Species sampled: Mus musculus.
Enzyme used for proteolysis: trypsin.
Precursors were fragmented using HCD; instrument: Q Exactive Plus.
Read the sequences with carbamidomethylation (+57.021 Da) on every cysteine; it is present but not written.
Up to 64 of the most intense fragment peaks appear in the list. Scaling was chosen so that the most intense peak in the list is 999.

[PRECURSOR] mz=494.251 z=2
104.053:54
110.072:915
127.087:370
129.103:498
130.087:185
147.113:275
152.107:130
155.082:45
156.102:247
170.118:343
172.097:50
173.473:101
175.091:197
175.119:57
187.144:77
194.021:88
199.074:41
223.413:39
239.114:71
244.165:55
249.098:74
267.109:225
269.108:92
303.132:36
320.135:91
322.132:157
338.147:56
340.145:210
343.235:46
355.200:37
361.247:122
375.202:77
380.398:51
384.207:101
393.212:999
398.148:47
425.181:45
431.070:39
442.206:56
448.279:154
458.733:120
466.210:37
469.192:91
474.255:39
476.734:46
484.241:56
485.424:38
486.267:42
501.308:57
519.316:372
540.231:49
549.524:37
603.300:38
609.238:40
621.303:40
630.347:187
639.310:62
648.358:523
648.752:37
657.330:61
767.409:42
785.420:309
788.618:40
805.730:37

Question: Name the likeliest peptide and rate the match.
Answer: AMHEASK[hydroxyisobutyryl]K, 90%

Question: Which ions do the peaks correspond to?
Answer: [(104.053, "imm M"), (110.072, "imm H"), (129.103, "y1-H2O"), (130.087, "y1-NH3"), (147.113, "y1"), (175.091, "a2"), (239.114, "int(HE-CO)"), (249.098, "int(HE-H2O)"), (267.109, "int(HE)"), (269.108, "int(MH)"), (320.135, "int(HEA-H2O)"), (322.132, "b3-H2O"), (338.147, "int(HEA)"), (340.145, "b3"), (343.235, "y2-H2O"), (361.247, "y2"), (384.207, "y6-H2O 2+"), (393.212, "y6 2+"), (398.148, "int(MHE)"), (425.181, "int(HEAS)"), (448.279, "y3"), (458.733, "y7 2+"), (469.192, "b4"), (501.308, "y4-H2O"), (519.316, "y4"), (540.231, "b5"), (630.347, "y5-H2O"), (648.358, "y5"), (767.409, "y6-H2O"), (785.420, "y6")]

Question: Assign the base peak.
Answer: The peak at m/z 393.212 comes from y6 2+, that is, the last 6 residues (HEASKK), charge 2+.

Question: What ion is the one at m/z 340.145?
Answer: Peak m/z 340.145 -> b3: the first 3 residues (AMH), charge 1+.